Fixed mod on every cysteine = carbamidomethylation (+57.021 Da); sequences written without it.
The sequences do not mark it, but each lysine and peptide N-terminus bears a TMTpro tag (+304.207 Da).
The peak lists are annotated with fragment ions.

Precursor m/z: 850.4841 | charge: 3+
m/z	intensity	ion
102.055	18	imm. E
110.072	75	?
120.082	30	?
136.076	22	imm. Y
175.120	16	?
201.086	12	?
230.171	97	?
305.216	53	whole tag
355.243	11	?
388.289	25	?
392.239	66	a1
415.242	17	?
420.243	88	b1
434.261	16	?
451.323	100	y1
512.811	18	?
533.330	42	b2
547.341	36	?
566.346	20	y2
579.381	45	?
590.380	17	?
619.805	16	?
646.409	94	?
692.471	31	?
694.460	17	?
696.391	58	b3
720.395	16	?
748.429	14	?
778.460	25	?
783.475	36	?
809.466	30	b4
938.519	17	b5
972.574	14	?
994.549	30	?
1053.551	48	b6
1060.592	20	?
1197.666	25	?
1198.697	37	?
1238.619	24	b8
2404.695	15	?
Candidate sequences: {"DLYLEDQGLAEKDK": "99%"}
Precursor error: +3.9 ppm | Cleavages seen: 9 of 13 | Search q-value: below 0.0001 | Neutral mass: 2548.430 Da

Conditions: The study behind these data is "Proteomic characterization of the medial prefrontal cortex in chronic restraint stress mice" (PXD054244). The sample was sourced from Mus musculus. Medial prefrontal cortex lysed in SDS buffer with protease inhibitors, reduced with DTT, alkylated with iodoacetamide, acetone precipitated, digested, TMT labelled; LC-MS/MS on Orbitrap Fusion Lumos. Sample conditions: material: medial prefrontal cortex. Peptides were generated by digestion with trypsin. The experiment used Orbitrap Fusion Lumos as its mass spectrometer.